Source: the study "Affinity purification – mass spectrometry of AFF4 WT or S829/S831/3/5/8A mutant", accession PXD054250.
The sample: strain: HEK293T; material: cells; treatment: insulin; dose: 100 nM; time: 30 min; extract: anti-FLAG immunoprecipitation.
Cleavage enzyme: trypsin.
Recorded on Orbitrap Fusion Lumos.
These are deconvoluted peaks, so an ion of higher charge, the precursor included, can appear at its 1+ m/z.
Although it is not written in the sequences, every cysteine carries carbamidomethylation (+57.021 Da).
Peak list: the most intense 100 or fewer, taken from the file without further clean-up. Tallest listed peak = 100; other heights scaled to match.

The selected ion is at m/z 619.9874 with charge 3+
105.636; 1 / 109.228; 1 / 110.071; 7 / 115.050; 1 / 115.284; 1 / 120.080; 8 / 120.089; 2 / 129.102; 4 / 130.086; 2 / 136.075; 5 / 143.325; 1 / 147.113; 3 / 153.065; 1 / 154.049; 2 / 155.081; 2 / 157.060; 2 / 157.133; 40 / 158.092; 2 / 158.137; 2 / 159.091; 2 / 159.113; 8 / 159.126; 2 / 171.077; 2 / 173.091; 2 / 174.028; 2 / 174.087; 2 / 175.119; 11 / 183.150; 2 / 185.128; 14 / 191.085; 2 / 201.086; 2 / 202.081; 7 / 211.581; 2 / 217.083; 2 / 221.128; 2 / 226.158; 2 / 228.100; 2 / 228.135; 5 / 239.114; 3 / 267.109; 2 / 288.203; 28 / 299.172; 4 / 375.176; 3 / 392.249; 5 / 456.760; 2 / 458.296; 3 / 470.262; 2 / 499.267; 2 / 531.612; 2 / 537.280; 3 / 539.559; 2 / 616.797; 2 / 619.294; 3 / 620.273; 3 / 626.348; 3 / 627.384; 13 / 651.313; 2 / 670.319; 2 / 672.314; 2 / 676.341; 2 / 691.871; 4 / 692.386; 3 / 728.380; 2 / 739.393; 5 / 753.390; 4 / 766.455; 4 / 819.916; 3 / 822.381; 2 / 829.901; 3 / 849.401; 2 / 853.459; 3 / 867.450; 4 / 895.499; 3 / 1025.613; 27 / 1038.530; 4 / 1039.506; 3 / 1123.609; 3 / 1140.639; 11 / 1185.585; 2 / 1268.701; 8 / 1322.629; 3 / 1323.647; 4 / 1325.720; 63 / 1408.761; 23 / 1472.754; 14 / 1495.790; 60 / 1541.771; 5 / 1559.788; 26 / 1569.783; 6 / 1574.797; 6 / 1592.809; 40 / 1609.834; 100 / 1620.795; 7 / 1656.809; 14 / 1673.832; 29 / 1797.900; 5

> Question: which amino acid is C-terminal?
That is arginine (R).

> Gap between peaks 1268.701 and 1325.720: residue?
The gap amounts to 57.019; the matching residue is glycine (G) at residue mass 57.021.

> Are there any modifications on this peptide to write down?
Yes, it carries oxidation on M5.

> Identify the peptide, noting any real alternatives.
ALNSM[Oxidation]GQDLERPLELR, high

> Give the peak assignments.
157.133: a2
158.092: y1-NH3
158.137: a2 M+1
174.087: internal-NS-CO
175.119: y1
185.128: b2
202.081: internal-NS
228.135: internal-LN
288.203: y2
299.172: b3
392.249: y6(2+)
627.384: y5
766.455: y6-NH3
895.499: y7-NH3
1025.613: y8
1123.609: y9-NH3
1140.639: y9
1268.701: y10
1325.720: y11
1408.761: y12-CH4SO
1472.754: y12
1495.790: y13-CH4SO
1541.771: y13-H2O
1559.788: y13
1609.834: y14-CH4SO
1656.809: y14-NH3
1673.832: y14

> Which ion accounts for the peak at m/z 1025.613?
Ion: y8. m/z: 1025.613. Corresponds to the last 8 residues (LERPLELR), charge 1+.

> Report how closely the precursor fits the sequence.
Compared with the calculated m/z (619.9878), the error amounts to -0.6 ppm.

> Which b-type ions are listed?
b2 and b3.

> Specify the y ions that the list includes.
y1, y2, y5, y6, y8, y9, y10, y11, y12, y13 and y14.